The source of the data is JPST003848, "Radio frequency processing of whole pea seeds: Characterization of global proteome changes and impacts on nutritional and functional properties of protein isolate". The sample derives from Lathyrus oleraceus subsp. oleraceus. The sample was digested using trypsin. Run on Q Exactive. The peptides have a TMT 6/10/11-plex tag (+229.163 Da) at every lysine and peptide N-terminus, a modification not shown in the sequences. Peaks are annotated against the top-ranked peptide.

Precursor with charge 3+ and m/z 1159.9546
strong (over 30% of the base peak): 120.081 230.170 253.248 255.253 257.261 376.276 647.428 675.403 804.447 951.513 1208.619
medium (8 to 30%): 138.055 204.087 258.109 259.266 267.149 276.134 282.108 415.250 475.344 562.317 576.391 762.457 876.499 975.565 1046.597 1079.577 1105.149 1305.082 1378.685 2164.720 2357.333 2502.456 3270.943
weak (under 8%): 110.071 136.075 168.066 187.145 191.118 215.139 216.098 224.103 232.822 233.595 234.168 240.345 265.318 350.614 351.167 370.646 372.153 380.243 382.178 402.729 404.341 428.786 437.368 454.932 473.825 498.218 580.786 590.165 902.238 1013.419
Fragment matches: 376.276 = y1+, 475.344 = y2+, 576.391 = y3+, 647.428 = y4+, 762.457 = y5+, 876.499 = y6+, 975.565 = y7+, 1046.597 = y8+, 415.250 = b2+, 562.317 = b3+, 675.403 = b4+, 804.447 = b5+, 951.513 = b6+, 1079.577 = b7+, 1208.619 = b8+, 1378.685 = b10-H2O+, 187.145 = int(TI-CO), 215.139 = int(TI), 216.098 = int(SQ), 258.109 = int(QE), 276.134 = int(QF), 382.178 = int(FFS), 120.081 = imm F, 230.170 = tag ion
First choice: GQFLEFQESTIGAAFFSQTLAVNDATVK (99%)
Modifications: only the fixed ones | Formula: C153[13C]8H247N35[15N]2O48 | Mass error: +5.4 ppm | Bonds covered: 15 of 27 | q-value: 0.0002 | Observed mass: 3476.842 Da | Order not fixed by the main ion series: G1-Q2, S9-L20